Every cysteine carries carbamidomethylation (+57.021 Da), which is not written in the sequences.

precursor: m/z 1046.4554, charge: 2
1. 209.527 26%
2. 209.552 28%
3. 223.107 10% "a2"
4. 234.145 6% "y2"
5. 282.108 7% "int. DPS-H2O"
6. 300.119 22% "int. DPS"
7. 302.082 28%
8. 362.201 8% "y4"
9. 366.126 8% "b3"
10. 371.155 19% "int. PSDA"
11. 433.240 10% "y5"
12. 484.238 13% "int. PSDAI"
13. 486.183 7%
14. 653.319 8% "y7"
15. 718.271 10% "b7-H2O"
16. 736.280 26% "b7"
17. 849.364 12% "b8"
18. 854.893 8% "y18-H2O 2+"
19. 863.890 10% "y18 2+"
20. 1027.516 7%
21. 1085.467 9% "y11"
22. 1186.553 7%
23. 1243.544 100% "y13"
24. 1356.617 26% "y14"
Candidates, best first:
1. SYDPSDAIGTSSEEGYAGASK [probable]
Modified residues: none
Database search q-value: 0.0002

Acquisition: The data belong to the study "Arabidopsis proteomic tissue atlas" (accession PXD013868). The biological source of the sample is Arabidopsis thaliana. Recorded for this sample: strain: Columbia-0; genotype: wild type. The enzyme used for digestion was trypsin. The peptide ions were fragmented by HCD; the mass spectrometer was Q Exactive HF.